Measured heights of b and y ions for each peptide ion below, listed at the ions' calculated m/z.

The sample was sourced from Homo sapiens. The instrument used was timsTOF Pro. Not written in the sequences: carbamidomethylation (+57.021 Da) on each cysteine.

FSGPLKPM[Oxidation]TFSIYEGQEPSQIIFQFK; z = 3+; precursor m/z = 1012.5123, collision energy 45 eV
BEGIN PEAKS
554.313/0.68 = y(9)^2
561.786/0.46 = b(10)^2
569.308/0.69 = y(4)
630.361/0.57 = b(6)
661.844/0.61 = b(12)^2
682.392/0.94 = y(5)
743.376/0.63 = b(13)^2
795.476/0.13 = y(6)
857.428/1.00 = y(14)^2
874.449/0.63 = b(8)
923.535/0.31 = y(7)
964.959/0.97 = b(17)^2
975.497/0.38 = b(9)
1010.567/0.39 = y(8)
1013.485/0.52 = b(18)^2
1107.620/0.76 = y(9)
1122.565/0.43 = b(10)
1177.572/0.46 = b(21)^2
1203.588/0.28 = y(20)^2
1209.597/0.37 = b(11)
1236.662/0.49 = y(10)
1322.681/0.27 = b(12)
1421.742/0.05 = y(12)
1614.787/0.05 = b(14)
END PEAKS

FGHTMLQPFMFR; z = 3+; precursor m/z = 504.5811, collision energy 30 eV
BEGIN PEAKS
322.187/0.15 = y(2)
342.156/1.00 = b(3)
349.178/0.59 = y(5)^2
408.197/0.57 = b(7)^2
443.204/0.73 = b(4)
453.228/0.32 = y(3)
574.244/0.50 = b(5)
600.296/0.78 = y(4)
669.312/0.55 = b(11)^2
687.328/0.74 = b(6)
697.349/0.75 = y(5)
815.387/0.34 = b(7)
825.408/0.07 = y(6)
938.492/0.33 = y(7)
END PEAKS

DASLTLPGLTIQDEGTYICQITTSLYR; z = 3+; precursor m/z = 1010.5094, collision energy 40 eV
BEGIN PEAKS
451.266/0.89 = y(3)
488.235/0.41 = b(5)
538.298/0.76 = y(4)
601.319/0.59 = b(6)
639.346/1.00 = y(5)
740.394/0.57 = y(6)
755.393/0.31 = b(8)
853.478/0.71 = y(7)
1081.525/0.31 = y(18)^2
1141.567/0.77 = y(9)
1166.578/0.74 = y(20)^2
1215.104/0.55 = y(21)^2
1254.651/0.24 = y(10)
END PEAKS

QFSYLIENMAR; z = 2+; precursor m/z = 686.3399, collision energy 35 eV
BEGIN PEAKS
276.134/0.78 = b(2)
491.239/0.45 = y(4)
620.282/0.72 = y(5)
639.314/0.52 = b(5)
733.366/1.00 = y(6)
846.450/0.87 = y(7)
1009.514/0.68 = y(8)
1096.546/0.82 = y(9)
1243.614/0.40 = y(10)
END PEAKS

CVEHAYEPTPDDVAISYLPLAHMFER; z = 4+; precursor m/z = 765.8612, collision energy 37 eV
BEGIN PEAKS
380.658/0.55 = b(6)^2
389.149/0.93 = b(3)
493.705/0.49 = b(8)^2
500.755/0.85 = y(8)^2
526.208/0.60 = b(4)
544.229/0.89 = b(9)^2
557.297/0.78 = y(9)^2
582.270/0.47 = y(4)
597.245/0.33 = b(5)
682.345/0.70 = y(11)^2
707.783/0.95 = b(12)^2
719.329/0.16 = y(5)
760.308/0.28 = b(6)
774.406/0.67 = y(13)^2
790.366/0.38 = y(6)
889.351/0.61 = b(7)
903.451/1.00 = y(7)
987.493/0.55 = y(17)^2
1000.503/0.58 = y(8)
1087.451/0.76 = b(9)
1113.587/0.39 = y(9)
1276.651/0.34 = y(10)
1363.683/0.42 = y(11)
1513.626/0.44 = b(13)
END PEAKS

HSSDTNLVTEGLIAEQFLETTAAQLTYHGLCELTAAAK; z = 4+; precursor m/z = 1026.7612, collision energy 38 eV
BEGIN PEAKS
427.704/0.39 = b(8)^2
478.228/0.44 = b(9)^2
542.749/0.55 = b(10)^2
571.260/0.53 = b(11)^2
627.802/0.43 = b(12)^2
642.248/0.28 = b(6)
684.344/1.00 = b(13)^2
719.862/0.40 = b(14)^2
755.332/0.31 = b(7)
774.398/0.40 = y(14)^2
838.427/0.49 = y(15)^2
848.413/0.60 = b(16)^2
854.400/0.47 = b(8)
863.429/0.68 = y(8)
873.946/0.32 = y(16)^2
909.464/0.61 = y(17)^2
921.947/0.38 = b(17)^2
959.988/0.42 = y(18)^2
978.489/0.44 = b(18)^2
1075.033/0.40 = y(20)^2
1084.491/0.15 = b(10)
1131.575/0.38 = y(21)^2
1141.512/0.33 = b(11)
1144.058/0.37 = b(21)^2
1205.110/0.30 = y(22)^2
1254.596/0.31 = b(12)
1269.139/0.23 = y(23)^2
1333.657/0.18 = y(12)
1367.680/0.30 = b(13)
1369.179/0.28 = y(25)^2
1438.717/0.19 = b(14)
1482.263/0.39 = y(27)^2
1695.818/0.43 = b(16)
END PEAKS

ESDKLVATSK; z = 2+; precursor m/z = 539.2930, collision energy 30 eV
BEGIN PEAKS
335.193/1.00 = y(3)
505.298/0.50 = y(5)
618.382/0.34 = y(6)
672.356/0.84 = b(6)
743.393/0.68 = b(7)
746.477/0.32 = y(7)
861.504/0.64 = y(8)
948.536/0.09 = y(9)
END PEAKS

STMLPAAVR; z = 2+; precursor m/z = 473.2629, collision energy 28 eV
BEGIN PEAKS
320.127/0.29 = b(3)
416.262/1.00 = y(4)
513.314/0.55 = y(5)
601.301/0.28 = b(6)
626.398/0.42 = y(6)
757.439/0.44 = y(7)
END PEAKS

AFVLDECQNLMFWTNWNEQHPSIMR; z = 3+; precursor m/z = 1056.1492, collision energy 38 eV
BEGIN PEAKS
318.181/0.40 = b(3)
431.265/0.38 = b(4)
546.292/0.75 = b(5)
603.328/0.34 = y(5)
649.309/0.85 = y(10)^2
675.335/0.22 = b(6)
740.387/0.62 = y(6)
835.365/0.38 = b(7)
849.894/1.00 = y(13)^2
923.428/0.56 = y(14)^2
963.424/0.21 = b(8)
1045.490/0.44 = y(16)^2
1077.467/0.53 = b(9)
1166.541/0.90 = y(18)^2
1246.557/0.32 = y(19)^2
1311.078/0.57 = y(20)^2
1368.591/0.58 = y(21)^2
1425.133/0.27 = y(22)^2
1512.701/0.40 = y(12)
END PEAKS

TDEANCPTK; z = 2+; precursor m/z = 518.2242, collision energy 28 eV
BEGIN PEAKS
217.082/0.77 = b(2)
345.213/0.95 = y(3)
346.124/0.53 = b(3)
619.287/0.18 = y(5)
690.324/0.62 = y(6)
819.367/0.89 = y(7)
934.393/1.00 = y(8)
END PEAKS